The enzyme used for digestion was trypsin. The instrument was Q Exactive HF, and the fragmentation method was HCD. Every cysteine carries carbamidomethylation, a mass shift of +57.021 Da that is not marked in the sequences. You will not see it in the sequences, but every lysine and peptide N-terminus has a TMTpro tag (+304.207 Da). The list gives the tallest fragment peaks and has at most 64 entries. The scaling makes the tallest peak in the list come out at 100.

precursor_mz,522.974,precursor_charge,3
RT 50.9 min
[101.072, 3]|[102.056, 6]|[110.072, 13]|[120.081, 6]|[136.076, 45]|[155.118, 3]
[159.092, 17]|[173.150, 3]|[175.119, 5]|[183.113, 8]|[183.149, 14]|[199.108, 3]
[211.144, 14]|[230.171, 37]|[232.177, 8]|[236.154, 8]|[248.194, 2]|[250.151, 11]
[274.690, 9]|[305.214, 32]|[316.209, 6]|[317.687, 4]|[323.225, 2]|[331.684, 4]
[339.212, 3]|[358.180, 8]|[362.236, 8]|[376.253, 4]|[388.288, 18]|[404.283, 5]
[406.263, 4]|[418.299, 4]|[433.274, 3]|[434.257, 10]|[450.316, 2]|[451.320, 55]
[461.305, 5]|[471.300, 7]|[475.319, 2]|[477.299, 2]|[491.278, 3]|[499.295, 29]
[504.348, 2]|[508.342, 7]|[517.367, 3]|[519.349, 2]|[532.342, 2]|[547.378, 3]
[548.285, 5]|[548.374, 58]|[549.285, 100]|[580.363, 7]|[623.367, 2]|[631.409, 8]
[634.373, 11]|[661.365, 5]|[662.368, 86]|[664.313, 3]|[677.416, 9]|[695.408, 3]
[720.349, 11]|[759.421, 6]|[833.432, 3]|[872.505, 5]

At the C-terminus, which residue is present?
Lysine, written K.

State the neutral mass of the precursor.
That works out to 1565.900 Da: (m/z − 1.00728) × 3.

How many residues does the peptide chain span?
Residues: 8.

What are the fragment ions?
451.320 [y1 +K], 548.374 [y2 +P], 274.690 [y2^2], 695.408 [y3 +M[+15.9949]], 434.257 [b1 +E], 549.285 [b2 +D], 662.368 [b3 +I], 759.421 [b4 +P], 872.505 [b5 +I], 631.409 [y3-CH4SO], 406.263 [a1], 634.373 [a3], 183.149 [IP-CO internal], 211.144 [IP internal], 358.180 [PIM[+15.9949] internal], 102.056 [E immonium], 305.214 [intact tag]

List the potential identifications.
EDIPIM[+15.9949]PK (prob. 99%)

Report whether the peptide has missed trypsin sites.
No missed sites.

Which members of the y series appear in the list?
y1, y2 and y3.

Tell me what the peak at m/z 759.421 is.
m/z 759.421 represents b4, namely the first 4 residues (EDIP), charge 1+.